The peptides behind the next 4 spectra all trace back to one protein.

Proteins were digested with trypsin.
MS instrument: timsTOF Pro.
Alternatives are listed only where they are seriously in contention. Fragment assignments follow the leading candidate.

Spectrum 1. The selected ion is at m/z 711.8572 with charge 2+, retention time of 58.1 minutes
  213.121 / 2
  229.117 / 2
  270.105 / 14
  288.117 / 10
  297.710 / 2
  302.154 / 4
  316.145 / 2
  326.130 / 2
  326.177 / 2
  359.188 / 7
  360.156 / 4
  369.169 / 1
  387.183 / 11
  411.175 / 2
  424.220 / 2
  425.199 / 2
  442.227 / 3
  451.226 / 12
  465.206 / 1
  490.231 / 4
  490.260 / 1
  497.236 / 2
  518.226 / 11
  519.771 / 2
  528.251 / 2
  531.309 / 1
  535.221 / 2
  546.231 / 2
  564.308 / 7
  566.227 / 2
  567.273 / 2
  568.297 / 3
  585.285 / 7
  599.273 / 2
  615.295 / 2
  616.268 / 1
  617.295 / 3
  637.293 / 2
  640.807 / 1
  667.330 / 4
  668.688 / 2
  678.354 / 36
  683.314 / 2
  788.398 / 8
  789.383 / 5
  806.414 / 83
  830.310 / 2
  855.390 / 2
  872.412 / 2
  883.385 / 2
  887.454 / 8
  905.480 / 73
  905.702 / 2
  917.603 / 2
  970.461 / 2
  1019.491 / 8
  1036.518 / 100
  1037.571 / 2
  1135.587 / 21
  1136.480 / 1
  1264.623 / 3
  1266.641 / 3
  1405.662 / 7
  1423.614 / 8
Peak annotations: 451.226 = y3 +EFR | 564.308 = y4 +L | 678.354 = y5 +N | 806.414 = y6 +Q | 905.480 = y7 +V | 1036.518 = y8 +M | 1135.587 = y9 +V | 568.297 = y9++ | 1264.623 = y10 +E | 288.117 = b3 +ASE | 387.183 = b4 +V | 518.226 = b5 +M | 617.295 = b6 +V | 788.398 = y6-H2O | 789.383 = y6-NH3 | 1019.491 = y8-NH3 | 667.330 = y11-H2O++ | 270.105 = b3-H2O | 369.169 = b4-H2O | 359.188 = a4 | 490.231 = a5 | 229.117 = internal EV | 360.156 = internal EVM
Candidate: ASEVMVQNLEFR
Estimated probability: 99%

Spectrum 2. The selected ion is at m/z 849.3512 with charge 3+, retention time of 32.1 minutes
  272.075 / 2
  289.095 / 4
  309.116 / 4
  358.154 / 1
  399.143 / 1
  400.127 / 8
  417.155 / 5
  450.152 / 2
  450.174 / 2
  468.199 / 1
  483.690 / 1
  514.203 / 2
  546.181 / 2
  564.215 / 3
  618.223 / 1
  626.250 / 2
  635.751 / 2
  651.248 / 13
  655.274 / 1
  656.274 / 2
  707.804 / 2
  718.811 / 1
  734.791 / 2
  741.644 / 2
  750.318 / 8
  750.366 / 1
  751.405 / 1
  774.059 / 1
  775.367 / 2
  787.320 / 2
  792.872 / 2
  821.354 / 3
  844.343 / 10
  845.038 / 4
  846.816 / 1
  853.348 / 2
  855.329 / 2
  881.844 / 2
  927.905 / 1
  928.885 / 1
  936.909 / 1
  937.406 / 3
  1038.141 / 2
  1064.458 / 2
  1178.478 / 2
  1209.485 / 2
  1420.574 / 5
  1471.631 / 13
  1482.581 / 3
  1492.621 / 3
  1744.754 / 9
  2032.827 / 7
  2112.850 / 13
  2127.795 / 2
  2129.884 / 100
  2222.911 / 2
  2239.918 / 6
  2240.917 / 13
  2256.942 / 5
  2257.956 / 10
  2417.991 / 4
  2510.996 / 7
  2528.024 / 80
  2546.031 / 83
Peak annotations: 450.174 = y3 +C(cam)DR | 564.215 = y4 +N | 651.248 = y5 +S | 750.318 = y6 +V | 821.354 = y7 +A | 468.199 = y8++ +N | 1178.478 = y10 +DQ | 707.804 = y12++ +HV | 1471.631 = y13 +G | 792.872 = y14++ +L | 1744.754 = y15 +C(cam) | 936.909 = y16++ +Q | 2032.827 = y17 +C(cam) | 2129.884 = y18 +P | 2257.956 = y19 +Q | 2417.991 = y20 +C(cam) | 1209.485 = y20++ | 289.095 = b2 +QC(cam) | 417.155 = b3 +Q | 514.203 = b4 +P | 927.905 = y16-H2O++ | 2112.850 = y18-NH3 | 2240.917 = y19-NH3 | 272.075 = b2-NH3 | 399.143 = b3-H2O | 400.127 = b3-NH3 | 626.250 = b10-H2O++ | 2546.031 = parent | 546.181 = internal C(cam)QPC(cam) | 937.406 = y16++ 13C
Candidate: QC(cam)QPC(cam)QC(cam)LGHVDQNAVSNC(cam)DR
Estimated probability: 99%

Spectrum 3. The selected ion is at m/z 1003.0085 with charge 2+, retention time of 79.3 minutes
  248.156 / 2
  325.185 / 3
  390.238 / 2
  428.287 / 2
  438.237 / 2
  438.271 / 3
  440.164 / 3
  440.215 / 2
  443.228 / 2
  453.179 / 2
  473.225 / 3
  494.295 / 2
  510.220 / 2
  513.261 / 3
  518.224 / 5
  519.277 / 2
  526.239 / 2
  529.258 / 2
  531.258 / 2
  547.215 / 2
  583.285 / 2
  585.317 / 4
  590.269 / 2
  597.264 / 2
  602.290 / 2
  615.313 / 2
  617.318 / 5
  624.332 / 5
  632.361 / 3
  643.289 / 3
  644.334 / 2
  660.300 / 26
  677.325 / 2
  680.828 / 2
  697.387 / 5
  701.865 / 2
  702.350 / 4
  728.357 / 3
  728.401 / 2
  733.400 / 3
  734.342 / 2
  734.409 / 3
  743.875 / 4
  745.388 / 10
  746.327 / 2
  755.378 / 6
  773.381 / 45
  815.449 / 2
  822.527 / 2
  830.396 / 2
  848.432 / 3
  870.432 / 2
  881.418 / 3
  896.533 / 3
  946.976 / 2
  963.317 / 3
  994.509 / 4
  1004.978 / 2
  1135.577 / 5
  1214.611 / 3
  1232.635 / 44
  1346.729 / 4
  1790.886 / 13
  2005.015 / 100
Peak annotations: 248.156 = y2 +TK | 390.238 = y4 +AA | 519.277 = y5 +E | 632.361 = y6 +L | 733.400 = y7 +T | 848.432 = y8 +D | 1135.577 = y11 +SSL | 1232.635 = y12 +P | 518.224 = b5 | 660.300 = b7 +AA | 773.381 = b8 +L | 870.432 = b9 +P | 1214.611 = y12-H2O | 755.378 = b8-H2O | 745.388 = a8 | 994.509 = parent-NH3++ | 2005.015 = parent
Candidate: LEGMSAALPSSLDTLEAATK
Estimated probability: 99%

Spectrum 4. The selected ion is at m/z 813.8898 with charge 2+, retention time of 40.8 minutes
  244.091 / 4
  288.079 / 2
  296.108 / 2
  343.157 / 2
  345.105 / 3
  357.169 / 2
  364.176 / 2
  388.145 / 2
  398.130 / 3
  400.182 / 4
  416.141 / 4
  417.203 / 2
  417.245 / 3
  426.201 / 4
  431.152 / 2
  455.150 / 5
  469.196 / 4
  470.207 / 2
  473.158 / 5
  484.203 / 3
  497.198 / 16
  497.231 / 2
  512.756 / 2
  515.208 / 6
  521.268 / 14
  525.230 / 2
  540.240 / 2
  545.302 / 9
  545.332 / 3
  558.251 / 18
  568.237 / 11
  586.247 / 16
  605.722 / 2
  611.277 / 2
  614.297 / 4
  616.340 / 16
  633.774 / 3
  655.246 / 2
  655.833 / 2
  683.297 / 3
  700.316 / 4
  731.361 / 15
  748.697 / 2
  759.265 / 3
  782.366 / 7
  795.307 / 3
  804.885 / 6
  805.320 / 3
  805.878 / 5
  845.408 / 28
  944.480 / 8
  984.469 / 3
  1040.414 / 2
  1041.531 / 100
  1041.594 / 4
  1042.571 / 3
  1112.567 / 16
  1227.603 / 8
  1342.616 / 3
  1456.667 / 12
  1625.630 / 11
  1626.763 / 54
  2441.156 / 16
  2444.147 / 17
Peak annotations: 417.245 = y3 +LER | 545.302 = y4 +Q | 616.340 = y5 +A | 731.361 = y6 +D | 845.408 = y7 +N | 944.480 = y8 +V | 1041.531 = y9 +P | 521.268 = y9++ | 1112.567 = y10 +A | 1227.603 = y11 +D | 614.297 = y11++ | 1342.616 = y12 +D | 1456.667 = y14 +GG | 400.182 = b5 | 515.208 = b6 +D | 586.247 = b7 +A | 683.297 = b8 +P | 782.366 = b9 +V | 512.756 = y9-NH3++ | 497.198 = b6-H2O | 568.237 = b7-H2O | 558.251 = a7 | 804.885 = parent-H2O++ | 1626.763 = parent | 288.079 = internal GDD | 345.105 = internal GGDD | 497.231 = internal PVNDA
Candidate: GIGGDDAPVNDAQLER
Estimated probability: 99%

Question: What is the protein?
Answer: Laminin subunit gamma-2 (lamc2, A0A6P6JPU8, Carassius auratus).

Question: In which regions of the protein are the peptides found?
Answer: QCQPCQCLGHVDQNAVSNCDR (473-493), GIGGDDAPVNDAQLER (590-605), ASEVMVQNLEFR (609-620), LEGMSAALPSSLDTLEAATK (969-988).

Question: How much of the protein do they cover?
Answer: The protein has 1140 residues and they cover 69 of them (6%).